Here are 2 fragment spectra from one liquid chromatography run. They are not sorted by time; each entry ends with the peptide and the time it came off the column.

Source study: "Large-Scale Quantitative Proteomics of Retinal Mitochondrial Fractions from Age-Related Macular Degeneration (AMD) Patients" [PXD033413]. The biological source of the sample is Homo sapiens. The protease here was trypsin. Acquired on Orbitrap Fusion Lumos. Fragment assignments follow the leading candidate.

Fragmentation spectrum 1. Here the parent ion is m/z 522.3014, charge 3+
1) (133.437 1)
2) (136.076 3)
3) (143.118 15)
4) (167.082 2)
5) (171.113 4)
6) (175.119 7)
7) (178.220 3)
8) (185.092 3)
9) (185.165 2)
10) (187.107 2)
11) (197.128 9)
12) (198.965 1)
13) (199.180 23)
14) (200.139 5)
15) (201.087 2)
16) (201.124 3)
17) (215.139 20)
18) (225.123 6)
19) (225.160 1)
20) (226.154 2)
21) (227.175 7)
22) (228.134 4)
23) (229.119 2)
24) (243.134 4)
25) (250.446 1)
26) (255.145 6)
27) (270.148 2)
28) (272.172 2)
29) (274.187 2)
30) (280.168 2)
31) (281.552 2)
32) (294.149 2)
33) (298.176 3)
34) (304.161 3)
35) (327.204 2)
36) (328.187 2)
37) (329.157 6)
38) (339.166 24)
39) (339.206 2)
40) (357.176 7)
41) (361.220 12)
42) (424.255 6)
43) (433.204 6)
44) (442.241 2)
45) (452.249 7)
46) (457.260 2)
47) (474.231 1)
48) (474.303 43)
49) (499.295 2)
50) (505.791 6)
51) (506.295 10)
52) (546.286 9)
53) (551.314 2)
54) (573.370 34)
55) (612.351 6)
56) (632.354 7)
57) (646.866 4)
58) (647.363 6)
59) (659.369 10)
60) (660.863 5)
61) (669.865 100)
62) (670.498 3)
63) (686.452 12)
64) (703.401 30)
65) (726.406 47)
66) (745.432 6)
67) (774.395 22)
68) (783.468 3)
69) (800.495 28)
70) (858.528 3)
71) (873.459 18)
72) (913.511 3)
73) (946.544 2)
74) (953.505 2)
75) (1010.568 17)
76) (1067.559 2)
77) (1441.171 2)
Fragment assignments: y1 at 175.119, y2 at 272.172, y4 at 499.295, y6 at 703.401, y8 at 913.511, y8^2+ at 457.260, y9 at 1010.568, y9^2+ at 505.791, y11^2+ at 612.351, y12^2+ at 669.865, y13^2+ at 726.406, b2 at 227.175, b12^2+ at 647.363, y2-NH3 at 255.145, y12-H2O^2+ at 660.863, a2 at 199.180, int S[Formyl]GR at 329.157, int LS[Formyl]GR at 442.241
Candidate: ILS[Formyl]GRPPLGFLNPR 90%
Retention time: 86.0 min

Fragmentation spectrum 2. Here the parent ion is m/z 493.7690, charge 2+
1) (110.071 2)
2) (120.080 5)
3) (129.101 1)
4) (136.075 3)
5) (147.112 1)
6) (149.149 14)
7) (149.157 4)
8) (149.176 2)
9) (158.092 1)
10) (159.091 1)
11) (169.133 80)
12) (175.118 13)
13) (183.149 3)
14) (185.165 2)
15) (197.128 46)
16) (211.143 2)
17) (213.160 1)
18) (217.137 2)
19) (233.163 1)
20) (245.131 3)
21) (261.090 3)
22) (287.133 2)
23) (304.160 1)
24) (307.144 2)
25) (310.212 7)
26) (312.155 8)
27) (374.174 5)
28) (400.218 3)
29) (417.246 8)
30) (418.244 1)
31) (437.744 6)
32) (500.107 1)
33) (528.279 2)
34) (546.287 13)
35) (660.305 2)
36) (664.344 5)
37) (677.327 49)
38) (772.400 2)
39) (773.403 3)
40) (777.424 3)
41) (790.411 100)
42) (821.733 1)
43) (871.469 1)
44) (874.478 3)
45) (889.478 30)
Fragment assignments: y1 at 175.118, y2 at 304.160, y3 at 417.246, y4 at 546.287, y5 at 677.327, y6 at 790.411, y7 at 889.478, b2 at 197.128, b3 at 310.212, y1-NH3 at 158.092, y2-NH3 at 287.133, y3-NH3 at 400.218, y4-H2O at 528.279, y5-NH3 at 660.305, y6-H2O at 772.400, y7-H2O at 871.469, a2 at 169.133, int VI-CO at 185.165, int VI at 213.160, int IM-CO at 217.137, int IM at 245.131, int ME at 261.090, int IME at 374.174
Candidate: PVIMELER 99%
Retention time: 93.8 min